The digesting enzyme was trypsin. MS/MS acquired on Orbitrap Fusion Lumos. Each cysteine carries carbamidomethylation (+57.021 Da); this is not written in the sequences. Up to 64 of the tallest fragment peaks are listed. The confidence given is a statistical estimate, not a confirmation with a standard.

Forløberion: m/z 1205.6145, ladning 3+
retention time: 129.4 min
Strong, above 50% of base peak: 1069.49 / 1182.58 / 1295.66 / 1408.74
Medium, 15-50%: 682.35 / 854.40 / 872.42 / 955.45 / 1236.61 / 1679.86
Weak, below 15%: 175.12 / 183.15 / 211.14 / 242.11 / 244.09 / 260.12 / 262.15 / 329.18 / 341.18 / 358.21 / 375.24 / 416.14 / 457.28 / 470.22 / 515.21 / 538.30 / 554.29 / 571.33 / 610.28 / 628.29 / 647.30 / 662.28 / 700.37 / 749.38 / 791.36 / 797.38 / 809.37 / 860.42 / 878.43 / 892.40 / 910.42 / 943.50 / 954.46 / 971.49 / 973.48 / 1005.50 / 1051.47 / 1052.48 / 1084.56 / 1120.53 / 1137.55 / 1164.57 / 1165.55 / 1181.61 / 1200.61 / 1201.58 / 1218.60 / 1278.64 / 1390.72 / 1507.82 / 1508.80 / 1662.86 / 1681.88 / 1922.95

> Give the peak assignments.
ion	m/z
y1	175.12
y2	262.15
y3	375.24
y4	538.30
y6	682.35
y7	797.38
y8	854.40
y9	955.45
y10	1069.49
y11	1182.58
y12	1295.66
y13	1408.74
y14	1507.82
y16	1679.86
y18	1922.95
b3	260.12
b8	809.37
b9	910.42
b11	1137.55
b12	1236.61
y3-17	358.21
y10-18	1051.47
y10-17	1052.48
y11-18	1164.57
y11-17	1165.55
y12-17	1278.64
y13-18	1390.72
y16-17	1662.86
y22-17(2+)	1181.61
b3-18	242.11
b4-18	341.18
b5-18	470.22
b7-18	628.29
b8-18	791.36
b9-18	892.40
b10-18	1005.50
b11-17	1120.53
b12-18	1218.60
internal PL-28	183.15
internal PL	211.14
internal NE	244.09
internal TLN	329.18
internal NEGD	416.14
internal VPLF	457.28
internal PLFVNE	700.37

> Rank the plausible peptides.
SATVETGYTLNVPLFVNEGDVLIINTGDGSYISR (near certain, 99%)